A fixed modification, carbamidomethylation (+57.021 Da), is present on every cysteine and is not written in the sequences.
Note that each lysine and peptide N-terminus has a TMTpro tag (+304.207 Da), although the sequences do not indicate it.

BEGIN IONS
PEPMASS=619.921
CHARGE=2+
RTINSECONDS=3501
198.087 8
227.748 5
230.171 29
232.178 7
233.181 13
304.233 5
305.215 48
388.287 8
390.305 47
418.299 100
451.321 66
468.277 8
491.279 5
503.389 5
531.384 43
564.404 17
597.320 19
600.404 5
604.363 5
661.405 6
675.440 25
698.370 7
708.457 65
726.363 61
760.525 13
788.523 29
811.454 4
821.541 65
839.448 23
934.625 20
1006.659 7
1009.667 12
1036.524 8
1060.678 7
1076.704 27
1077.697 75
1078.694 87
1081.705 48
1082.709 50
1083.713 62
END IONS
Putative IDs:
#1 LIHAILVR	75%
#2 anything else	25%
Precursor neutral mass: 1237.827 Da
Peak assignments: 305.215 [whole tag] | 390.305 [a1] | 418.299 [b1] | 503.389 [a2] | 531.384 [b2] | 708.457 [y6] | 821.541 [y7]

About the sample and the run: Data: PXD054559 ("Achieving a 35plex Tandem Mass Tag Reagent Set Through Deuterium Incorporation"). In terms of species, the sample is from Homo sapiens. The sample: material: cells. The peptides result from digestion with trypsin. Peptide fragmentation: HCD.